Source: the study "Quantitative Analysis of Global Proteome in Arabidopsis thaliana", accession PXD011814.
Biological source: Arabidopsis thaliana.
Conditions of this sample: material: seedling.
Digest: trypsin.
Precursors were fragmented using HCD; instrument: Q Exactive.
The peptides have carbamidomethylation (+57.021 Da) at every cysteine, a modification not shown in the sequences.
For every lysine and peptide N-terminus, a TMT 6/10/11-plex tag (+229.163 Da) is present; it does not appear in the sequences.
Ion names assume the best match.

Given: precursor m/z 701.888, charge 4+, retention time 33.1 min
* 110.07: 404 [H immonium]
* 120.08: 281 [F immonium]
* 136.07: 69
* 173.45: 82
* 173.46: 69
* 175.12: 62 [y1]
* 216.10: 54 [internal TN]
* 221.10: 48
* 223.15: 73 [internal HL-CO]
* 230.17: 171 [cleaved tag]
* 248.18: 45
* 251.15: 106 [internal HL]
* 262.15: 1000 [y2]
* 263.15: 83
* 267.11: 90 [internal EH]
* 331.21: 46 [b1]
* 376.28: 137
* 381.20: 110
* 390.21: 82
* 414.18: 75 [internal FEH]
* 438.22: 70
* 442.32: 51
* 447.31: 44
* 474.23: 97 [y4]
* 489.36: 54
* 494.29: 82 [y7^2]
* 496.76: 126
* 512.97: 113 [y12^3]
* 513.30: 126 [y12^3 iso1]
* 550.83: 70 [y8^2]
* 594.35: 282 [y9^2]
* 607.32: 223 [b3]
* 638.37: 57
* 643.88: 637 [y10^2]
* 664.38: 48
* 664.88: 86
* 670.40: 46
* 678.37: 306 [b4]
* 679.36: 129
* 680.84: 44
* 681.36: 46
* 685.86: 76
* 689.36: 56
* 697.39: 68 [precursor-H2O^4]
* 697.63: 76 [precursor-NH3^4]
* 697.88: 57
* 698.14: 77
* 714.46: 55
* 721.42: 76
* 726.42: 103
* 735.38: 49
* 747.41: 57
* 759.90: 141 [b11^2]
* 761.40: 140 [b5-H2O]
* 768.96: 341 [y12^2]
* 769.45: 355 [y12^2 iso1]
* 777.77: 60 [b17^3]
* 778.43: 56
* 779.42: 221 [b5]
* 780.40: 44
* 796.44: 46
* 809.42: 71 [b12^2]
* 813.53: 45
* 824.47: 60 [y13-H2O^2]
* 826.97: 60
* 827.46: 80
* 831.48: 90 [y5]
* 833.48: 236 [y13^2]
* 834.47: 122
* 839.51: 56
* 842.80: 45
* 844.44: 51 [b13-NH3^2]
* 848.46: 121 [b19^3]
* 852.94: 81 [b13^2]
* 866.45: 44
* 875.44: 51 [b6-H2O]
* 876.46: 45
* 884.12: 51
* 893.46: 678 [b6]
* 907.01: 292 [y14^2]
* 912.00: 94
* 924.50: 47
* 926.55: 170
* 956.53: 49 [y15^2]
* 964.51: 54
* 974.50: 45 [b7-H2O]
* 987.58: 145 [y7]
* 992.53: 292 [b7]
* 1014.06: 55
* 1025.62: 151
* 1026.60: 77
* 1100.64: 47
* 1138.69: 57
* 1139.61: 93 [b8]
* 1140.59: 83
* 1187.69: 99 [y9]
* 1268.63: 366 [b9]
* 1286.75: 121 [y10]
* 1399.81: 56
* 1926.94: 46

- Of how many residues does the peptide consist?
  Peptide length = 21 residues.

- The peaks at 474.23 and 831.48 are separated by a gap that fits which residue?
  It works out to 357.25, which fits lysine (K) with a TMT 6/10/11-plex tag (residue mass 357.26).

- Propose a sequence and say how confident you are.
  TFEATNVFEHLVSIGVKPDSR - 99%

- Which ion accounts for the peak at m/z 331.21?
  The signal at m/z 331.21 corresponds to b1, namely the first residue (T), charge 1+.

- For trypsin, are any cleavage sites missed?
  No site was missed.

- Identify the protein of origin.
  Pentatricopeptide repeat-containing protein At1g26460, mitochondrial (At1g26460, Q9FZD1), residues 521 to 541 (other genes whose proteins hold it: 2).

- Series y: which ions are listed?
  y1, y2, y4, y5, y7, y8, y9, y10, y12, y13, y14 and y15.